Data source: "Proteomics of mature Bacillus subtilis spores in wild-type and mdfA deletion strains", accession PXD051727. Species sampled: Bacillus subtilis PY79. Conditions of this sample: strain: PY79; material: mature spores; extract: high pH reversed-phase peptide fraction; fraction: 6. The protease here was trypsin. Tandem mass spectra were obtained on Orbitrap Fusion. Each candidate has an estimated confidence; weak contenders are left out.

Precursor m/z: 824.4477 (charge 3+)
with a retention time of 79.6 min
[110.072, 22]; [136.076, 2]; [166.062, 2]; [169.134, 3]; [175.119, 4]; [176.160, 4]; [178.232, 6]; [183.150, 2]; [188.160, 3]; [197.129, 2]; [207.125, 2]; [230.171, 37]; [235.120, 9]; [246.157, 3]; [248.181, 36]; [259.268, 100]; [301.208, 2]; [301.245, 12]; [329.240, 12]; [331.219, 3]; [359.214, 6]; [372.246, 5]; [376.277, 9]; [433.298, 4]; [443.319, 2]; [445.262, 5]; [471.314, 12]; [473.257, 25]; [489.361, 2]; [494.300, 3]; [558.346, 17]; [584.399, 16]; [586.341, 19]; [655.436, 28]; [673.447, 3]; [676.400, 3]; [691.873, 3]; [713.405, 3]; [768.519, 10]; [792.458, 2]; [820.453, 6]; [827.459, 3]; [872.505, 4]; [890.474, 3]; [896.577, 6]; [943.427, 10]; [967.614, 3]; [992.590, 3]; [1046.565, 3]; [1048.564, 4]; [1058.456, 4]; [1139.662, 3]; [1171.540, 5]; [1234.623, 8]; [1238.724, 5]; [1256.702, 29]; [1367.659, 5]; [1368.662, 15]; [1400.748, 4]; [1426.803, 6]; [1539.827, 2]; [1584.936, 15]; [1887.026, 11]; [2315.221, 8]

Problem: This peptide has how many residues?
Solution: Residue count: 20.

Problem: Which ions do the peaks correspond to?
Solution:
mz,ion
175.119,y1
943.427,y7
1058.456,y8
1171.540,y9
1367.659,y11
301.208,b1
372.246,b2
471.314,b3
584.399,b4
655.436,b5
768.519,b6
896.577,b7
967.614,b8
443.319,a3
110.072,imm(H)
136.076,imm(Y)
230.171,whole tag

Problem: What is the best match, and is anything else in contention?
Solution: {"[+229.1629]-AAVLALQAHPVLN[+0.9840]SFYQNER": "very high"}

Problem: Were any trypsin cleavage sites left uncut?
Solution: The peptide contains none.

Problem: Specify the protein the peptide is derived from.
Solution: Dihydrolipoyllysine-residue acetyltransferase component of acetoin cleaving system (acoC, O31550), residues 236 to 255.

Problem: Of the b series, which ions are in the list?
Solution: b1, b2, b3, b4, b5, b6, b7 and b8.

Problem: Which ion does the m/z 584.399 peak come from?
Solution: m/z 584.399 = b4; the first 4 residues (AAVL), charge 1+.